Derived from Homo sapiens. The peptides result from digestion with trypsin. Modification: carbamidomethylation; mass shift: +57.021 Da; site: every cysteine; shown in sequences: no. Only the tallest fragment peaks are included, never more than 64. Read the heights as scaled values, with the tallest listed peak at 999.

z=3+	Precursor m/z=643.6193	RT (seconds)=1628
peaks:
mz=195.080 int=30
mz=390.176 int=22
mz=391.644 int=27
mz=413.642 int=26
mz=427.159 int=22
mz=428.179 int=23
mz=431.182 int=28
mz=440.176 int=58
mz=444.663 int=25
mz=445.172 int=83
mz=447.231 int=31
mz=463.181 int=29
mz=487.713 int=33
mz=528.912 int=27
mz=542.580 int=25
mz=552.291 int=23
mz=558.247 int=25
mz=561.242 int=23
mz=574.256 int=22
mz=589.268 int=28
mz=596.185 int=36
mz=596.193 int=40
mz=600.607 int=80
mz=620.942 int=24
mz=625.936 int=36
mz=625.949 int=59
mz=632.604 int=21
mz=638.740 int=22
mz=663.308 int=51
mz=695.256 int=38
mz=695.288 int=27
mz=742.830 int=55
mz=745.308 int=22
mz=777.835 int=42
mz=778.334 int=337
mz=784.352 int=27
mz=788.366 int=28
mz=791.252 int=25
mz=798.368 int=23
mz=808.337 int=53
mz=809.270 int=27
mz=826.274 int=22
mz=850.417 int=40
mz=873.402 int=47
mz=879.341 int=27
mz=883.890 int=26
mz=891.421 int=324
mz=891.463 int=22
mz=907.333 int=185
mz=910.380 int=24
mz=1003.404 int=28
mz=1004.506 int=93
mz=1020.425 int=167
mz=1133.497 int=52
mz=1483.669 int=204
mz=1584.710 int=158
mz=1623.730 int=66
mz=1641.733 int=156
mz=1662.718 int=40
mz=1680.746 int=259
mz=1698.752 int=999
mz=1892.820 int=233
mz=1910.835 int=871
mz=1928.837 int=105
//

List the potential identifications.
ETGGTY(ph)HVILDESHYK
Confidence: 0.95

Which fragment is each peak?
{"b7++": 413.642, "b5-H2O": 428.179, "y3": 447.231, "b8++": 463.181, "y9++": 552.291, "y15+++": 600.607, "y5": 663.308, "y6": 778.334, "y12-NH3++": 784.352, "b7": 826.274, "y7-H2O": 873.402, "y7": 891.421, "b8-H2O": 907.333, "y8": 1004.506, "b9-H2O": 1020.425, "b10-H2O": 1133.497, "y11": 1483.669, "y12": 1584.710, "y13-H2O": 1623.730, "y13": 1641.733, "y14-H2O": 1680.746, "y14": 1698.752, "parent": 1928.837}